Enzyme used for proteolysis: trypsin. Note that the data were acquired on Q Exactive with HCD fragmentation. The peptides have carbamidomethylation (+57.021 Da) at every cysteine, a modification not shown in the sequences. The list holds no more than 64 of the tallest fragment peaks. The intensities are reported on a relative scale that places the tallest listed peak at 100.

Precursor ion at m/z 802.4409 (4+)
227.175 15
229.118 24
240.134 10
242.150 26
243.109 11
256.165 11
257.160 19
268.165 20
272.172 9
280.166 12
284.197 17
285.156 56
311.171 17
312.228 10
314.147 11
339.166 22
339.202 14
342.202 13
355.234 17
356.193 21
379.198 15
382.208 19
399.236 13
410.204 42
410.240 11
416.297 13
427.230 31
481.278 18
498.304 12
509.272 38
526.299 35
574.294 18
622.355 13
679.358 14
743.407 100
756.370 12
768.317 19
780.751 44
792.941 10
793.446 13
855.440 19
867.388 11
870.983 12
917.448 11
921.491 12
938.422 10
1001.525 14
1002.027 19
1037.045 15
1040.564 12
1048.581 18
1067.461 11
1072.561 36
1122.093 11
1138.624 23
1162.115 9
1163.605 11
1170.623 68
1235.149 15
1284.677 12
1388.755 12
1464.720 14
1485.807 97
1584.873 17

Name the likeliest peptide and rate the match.
GNIAAVIVEPVAANM(ox)GVVPPKDNFLEELRK
Confidence: 0.98

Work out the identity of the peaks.
int. VE (229.12) | int. AAV (242.15) | int. IAA (256.17) | a3 (257.16) | int. PVA (268.17) | int. AVI (284.20) | b3 (285.16) | int. VIV (312.23) | b4-NH3 (339.17) | int. PVAA (339.20) | int. IVE (342.20) | int. IAAV (355.23) | b4 (356.19) | a5 (399.24) | b5-NH3 (410.20) | y3 (416.30) | b5 (427.23) | a6 (498.30) | b6-NH3 (509.27) | b6 (526.30) | b7-NH3 (622.36) | y12^2 (743.41) | y21^3 (780.75) | y13^2 (792.94) | y13^2 13C (793.45) | y15^2 (870.98) | y17^2 (1001.53) | y17^2 13C (1002.03) | y18^2 (1037.05) | y19-CH4SO^2 (1040.56) | y8 (1048.58) | y19^2 (1072.56) | y20^2 (1122.09) | y21-CH4SO^2 (1138.62) | y21-NH3^2 (1162.12) | y9 (1163.61) | y21^2 (1170.62) | y22^2 (1235.15) | y23^2 (1284.68) | y11 (1388.76) | y12 (1485.81) | y13 (1584.87)

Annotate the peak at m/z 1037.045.
m/z 1037.045: y18^2, the last 18 residues (ANMGVVPPKDNFLEELRK), charge 2+.

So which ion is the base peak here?
The ion y12^2 gives the peak at m/z 743.407; it corresponds to the last 12 residues (PPKDNFLEELRK), charge 2+.